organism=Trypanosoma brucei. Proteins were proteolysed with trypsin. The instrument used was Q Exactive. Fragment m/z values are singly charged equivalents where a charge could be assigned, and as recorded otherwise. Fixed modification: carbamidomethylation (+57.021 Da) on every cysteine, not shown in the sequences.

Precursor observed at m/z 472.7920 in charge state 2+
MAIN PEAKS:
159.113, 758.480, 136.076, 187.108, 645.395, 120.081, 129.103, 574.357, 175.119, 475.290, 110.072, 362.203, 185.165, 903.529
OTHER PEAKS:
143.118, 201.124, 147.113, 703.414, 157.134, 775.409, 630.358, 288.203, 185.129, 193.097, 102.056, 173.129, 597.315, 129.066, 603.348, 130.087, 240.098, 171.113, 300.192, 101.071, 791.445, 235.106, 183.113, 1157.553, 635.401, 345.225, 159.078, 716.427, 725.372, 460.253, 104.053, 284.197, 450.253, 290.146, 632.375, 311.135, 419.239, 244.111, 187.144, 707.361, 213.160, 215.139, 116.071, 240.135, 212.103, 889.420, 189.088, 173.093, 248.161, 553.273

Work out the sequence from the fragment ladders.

Precursor at m/z 472.7920 and 2+, hence neutral mass 943.569 Da.

From a start of water plus a proton (19.018), the y ions read from the C-terminal end:
y1 147.113: +128.095 = K
y2 248.161: +101.048 = T
y 362.203: +114.042 = maybe N, or G + G
y 475.290: +113.087 = L/I
y 574.357: +99.067 = V
y 645.395: +71.038 = A
y 758.480: +113.085 = L/I
From the last y ion to the whole peptide (MH+): 186.10 = possibly W, or S + V (order not shown)

From a start of one proton (1.007), the b ions read from the N-terminal end:
b2 187.108: +186.101 = possibly S + V (order not shown)
b3 300.192: +113.084 = L/I

Result: [186.101]LAVL[114.042]TK, incomplete where a mass is shown. I and L are not distinguished.

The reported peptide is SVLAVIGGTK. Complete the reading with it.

The gap of 186.101 is SV, calculated 186.100.
The gap of 114.042 is GG, calculated 114.043.
Its calculated mass is 943.570 Da, and the precursor gives 943.569.

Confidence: almost certain, 99%
Peak annotations:
ion	m/z
y1-H2O	129.103
y1-NH3	130.087
y1	147.113
a2	159.113
b2	187.108
y2	248.161
int. VLA	284.197
b3	300.192
y4	362.203
y5	475.290
y6	574.357
y7	645.395
y8	758.480